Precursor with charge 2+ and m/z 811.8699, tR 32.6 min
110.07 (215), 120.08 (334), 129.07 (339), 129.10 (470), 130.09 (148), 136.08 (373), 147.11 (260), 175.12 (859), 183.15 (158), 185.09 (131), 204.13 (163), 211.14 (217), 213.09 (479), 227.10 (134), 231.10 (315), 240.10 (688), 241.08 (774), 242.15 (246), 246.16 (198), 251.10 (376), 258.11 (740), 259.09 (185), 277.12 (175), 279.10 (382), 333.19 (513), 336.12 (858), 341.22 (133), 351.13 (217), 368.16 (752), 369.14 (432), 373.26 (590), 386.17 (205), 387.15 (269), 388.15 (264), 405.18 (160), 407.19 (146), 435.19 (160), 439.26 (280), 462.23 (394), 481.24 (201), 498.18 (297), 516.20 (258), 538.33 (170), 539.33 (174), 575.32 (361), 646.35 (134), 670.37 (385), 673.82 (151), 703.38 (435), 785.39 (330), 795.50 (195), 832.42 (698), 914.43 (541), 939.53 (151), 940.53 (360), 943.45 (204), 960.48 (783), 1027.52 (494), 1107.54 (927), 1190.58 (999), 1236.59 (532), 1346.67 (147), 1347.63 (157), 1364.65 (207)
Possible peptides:
1. [+42.0106]-SEQEFQEQLESAR | 75%
2. another sequence or form | 25%
Neutral mass: 1621.725 Da
Peaks accounted for:
imm F 120.08
y1 175.12
a2 231.10
int. EQ-18 240.10
b2-18 241.08
int. QL 242.15
y2 246.16
int. EQ 258.11
b2 259.09
int. EF 277.12
y3 333.19
int. QEQ-18 368.16
b3-18 369.14
int. QEQ 386.17
b3 387.15
int. QEF 405.18
y4 462.23
b4-18 498.18
b4 516.20
y5 575.32
y11-18^2+ 673.82
y6 703.38
y7 832.42
y8-17 943.45
y8 960.48
y9 1107.54
y10 1236.59
y11-17 1347.63
y11 1364.65

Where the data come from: The biological material was derived from Homo sapiens. Recorded for this sample: strain: HEK293T; material: cells; treatment: bait: NME4. Digest: trypsin. Note that the data were acquired on Q Exactive HF with HCD fragmentation.